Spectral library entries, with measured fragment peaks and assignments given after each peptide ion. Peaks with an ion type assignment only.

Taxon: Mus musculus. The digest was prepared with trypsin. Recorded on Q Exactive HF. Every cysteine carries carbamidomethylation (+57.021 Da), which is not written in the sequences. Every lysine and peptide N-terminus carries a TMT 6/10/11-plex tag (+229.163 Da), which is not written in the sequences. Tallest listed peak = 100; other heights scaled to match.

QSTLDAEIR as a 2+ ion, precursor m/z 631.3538
<peaks>
102.06; 12 = immonium E
112.09; 7 = immonium R-NH3
158.09; 23 = y1-NH3
159.08; 2 = int(DA-CO)
175.12; 73 = y1
187.07; 2 = int(DA)
189.09; 2 = int(ST)
201.09; 9 = int(AE)
215.14; 5 = int(TL)
229.12; 5 = int(LD)
230.17; 52 = intact tag
271.18; 20 = y2-NH3
288.20; 100 = y2
316.11; 5 = int(DAE)
330.17; 2 = int(TLD)
330.23; 22 = a1
358.23; 27 = b1
417.20; 2 = int(STLD)
417.27; 6 = a2
445.26; 13 = b2
471.25; 2 = y4-NH3
488.28; 85 = y4
518.31; 5 = a3
528.30; 7 = b3-H2O
546.31; 26 = b3
603.31; 5 = y5
641.38; 2 = b4-H2O
659.39; 14 = b4
716.40; 2 = y6
757.40; 6 = b5-NH3
774.42; 85 = b5
817.45; 9 = y7
845.46; 27 = b6
904.48; 16 = y8
946.51; 11 = a7
974.50; 25 = b7
</peaks>
Probability correct: 99%

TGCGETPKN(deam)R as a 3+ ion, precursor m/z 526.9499
<peaks>
102.06; 19 = immonium E
112.09; 21 = immonium R-NH3
133.04; 7 = immonium C(cam)
157.11; 5 = y1-H2O
158.09; 15 = y1-NH3
175.12; 100 = y1
187.07; 6 = int(GE)
230.17; 98 = intact tag
272.14; 19 = y2-H2O
273.12; 14 = y2-NH3
290.15; 55 = y2
303.22; 6 = a1
331.22; 16 = b1
372.73; 5 = y4++
388.24; 11 = b2
423.26; 5 = y5++
455.32; 18 = int(PK)
473.29; 5 = int(KN(deam))
520.28; 12 = a3
548.27; 21 = b3
577.30; 6 = a4
605.29; 29 = b4
624.81; 6 = y9++
645.35; 4 = b8++
671.39; 4 = int(TPKN(deam))
706.34; 29 = a5
727.43; 12 = y4-NH3
734.34; 50 = b5
807.39; 7 = a6
835.38; 11 = b6
</peaks>
Probability correct: 99%

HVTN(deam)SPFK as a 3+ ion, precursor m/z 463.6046
<peaks>
110.07; 5 = immonium H
120.08; 6 = immonium F
184.12; 10 = b1++
201.12; 2 = int(VT)
217.08; 2 = int(TN(deam))
217.13; 15 = int(PF-CO)
230.17; 68 = intact tag
233.65; 2 = b2++
245.13; 2 = int(PF)
275.17; 12 = b3-H2O++
284.18; 9 = b3++
310.70; 9 = y3++
332.68; 4 = b4-H2O++
339.23; 23 = a1
341.69; 4 = b4++
367.23; 100 = b1
376.20; 3 = b5-H2O++
376.28; 68 = y1
438.30; 6 = a2
466.30; 26 = b2
523.35; 78 = y2
549.34; 7 = b3-H2O
567.35; 9 = b3
620.40; 30 = y3
664.36; 2 = b4-H2O
682.37; 12 = b4
707.43; 4 = y4
741.41; 3 = a5
751.40; 3 = b5-H2O
769.41; 4 = b5
</peaks>
Probability correct: 99%

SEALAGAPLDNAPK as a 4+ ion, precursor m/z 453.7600
<peaks>
183.15; 31 = int(PL-CO)
211.14; 12 = int(PL)
230.08; 6 = int(DN)
230.17; 32 = intact tag
237.17; 25 = y2++
317.20; 5 = b1
326.17; 32 = int(PLD)
376.28; 49 = y1
418.25; 8 = a2
440.21; 9 = int(PLDN)
446.25; 42 = b2
473.33; 100 = y2
489.29; 15 = a3
511.25; 6 = int(PLDNA)
517.28; 74 = b3
544.37; 5 = y3
602.37; 9 = a4
630.37; 46 = b4
658.41; 4 = y4
673.41; 3 = a5
701.40; 16 = b5
756.41; 3 = y5-NH3
758.43; 42 = b6
773.44; 6 = y5
801.47; 7 = a7
829.46; 22 = b7
</peaks>
Probability correct: 90%